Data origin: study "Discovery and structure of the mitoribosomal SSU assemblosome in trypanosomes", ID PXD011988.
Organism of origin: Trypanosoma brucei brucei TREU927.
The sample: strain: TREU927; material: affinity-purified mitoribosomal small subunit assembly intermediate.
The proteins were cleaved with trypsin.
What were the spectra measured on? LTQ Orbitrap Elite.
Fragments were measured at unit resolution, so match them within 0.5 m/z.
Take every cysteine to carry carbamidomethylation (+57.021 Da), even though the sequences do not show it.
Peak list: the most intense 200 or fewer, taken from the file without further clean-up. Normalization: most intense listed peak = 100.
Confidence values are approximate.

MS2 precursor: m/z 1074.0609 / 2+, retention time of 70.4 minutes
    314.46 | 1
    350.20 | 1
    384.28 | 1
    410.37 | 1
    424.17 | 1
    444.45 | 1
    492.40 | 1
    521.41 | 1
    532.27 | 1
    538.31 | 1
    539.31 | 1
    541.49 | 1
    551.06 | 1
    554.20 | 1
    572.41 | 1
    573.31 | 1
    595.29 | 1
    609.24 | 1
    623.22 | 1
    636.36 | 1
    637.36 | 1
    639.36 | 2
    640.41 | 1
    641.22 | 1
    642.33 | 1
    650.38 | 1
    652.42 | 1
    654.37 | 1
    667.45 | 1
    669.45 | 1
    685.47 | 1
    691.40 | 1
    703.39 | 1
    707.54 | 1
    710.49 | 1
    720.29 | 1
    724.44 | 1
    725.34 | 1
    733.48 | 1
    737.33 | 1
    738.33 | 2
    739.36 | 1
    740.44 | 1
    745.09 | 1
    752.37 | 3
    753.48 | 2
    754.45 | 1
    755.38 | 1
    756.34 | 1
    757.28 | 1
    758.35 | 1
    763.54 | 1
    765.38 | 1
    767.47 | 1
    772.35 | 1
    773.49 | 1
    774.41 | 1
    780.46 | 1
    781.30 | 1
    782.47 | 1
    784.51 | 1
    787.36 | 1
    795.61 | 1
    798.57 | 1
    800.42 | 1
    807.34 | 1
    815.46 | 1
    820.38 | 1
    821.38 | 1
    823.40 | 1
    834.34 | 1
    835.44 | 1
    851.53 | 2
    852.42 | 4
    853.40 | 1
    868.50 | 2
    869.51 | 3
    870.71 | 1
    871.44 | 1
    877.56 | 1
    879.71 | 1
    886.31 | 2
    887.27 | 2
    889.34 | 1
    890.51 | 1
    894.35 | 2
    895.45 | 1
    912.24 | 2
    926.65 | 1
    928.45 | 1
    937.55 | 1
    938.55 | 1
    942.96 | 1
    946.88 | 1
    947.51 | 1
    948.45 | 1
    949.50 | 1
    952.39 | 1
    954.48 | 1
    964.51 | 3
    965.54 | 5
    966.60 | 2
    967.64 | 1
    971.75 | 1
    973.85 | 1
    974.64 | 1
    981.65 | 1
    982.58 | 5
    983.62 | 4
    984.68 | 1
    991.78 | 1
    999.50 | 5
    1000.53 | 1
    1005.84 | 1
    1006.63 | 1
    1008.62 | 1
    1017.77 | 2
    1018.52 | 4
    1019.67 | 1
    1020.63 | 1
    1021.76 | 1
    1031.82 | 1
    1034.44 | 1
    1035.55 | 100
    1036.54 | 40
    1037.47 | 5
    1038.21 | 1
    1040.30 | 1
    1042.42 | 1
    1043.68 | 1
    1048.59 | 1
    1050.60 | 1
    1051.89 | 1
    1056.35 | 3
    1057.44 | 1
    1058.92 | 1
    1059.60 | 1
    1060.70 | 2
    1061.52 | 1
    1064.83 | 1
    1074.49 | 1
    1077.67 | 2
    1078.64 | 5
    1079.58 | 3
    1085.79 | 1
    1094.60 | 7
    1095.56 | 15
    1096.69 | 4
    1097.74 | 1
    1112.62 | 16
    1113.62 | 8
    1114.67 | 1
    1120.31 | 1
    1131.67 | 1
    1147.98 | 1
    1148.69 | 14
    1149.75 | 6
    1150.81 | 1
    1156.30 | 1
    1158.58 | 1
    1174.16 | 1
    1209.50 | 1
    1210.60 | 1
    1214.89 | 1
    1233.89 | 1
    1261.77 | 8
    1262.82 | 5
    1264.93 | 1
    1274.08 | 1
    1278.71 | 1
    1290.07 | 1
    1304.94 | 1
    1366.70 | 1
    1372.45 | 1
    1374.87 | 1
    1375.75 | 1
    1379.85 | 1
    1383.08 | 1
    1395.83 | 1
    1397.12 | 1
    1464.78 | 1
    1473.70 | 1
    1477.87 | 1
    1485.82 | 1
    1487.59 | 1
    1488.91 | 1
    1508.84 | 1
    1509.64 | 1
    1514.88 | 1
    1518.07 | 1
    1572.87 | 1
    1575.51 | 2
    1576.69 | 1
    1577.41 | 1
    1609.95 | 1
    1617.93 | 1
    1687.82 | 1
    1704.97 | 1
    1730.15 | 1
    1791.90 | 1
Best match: LSNEQSNLLIPWLTNYNK
Posterior probability: 0.99
Chemical formula: C97H151N25O30; Calculated mass: 2146.1059 Da; Matched intensity: 62%
Peak labels:
639.36,y5
640.41,y5 iso1
752.37,y6
852.42,y14^2
869.51,b8-NH3
886.31,b8
887.27,b8 iso1
982.58,b9-NH3
983.62,b9-NH3 iso1
999.50,b9
1000.53,b9 iso1
1018.52,y8-NH3
1019.67,y8-NH3 iso1
1035.55,y8
1036.54,y8 iso1
1094.60,b10-H2O
1095.56,b10-NH3
1096.69,b10-NH3 iso1
1112.62,b10
1113.62,b10 iso1
1148.69,y9
1149.75,y9 iso1
1261.77,y10
1262.82,y10 iso1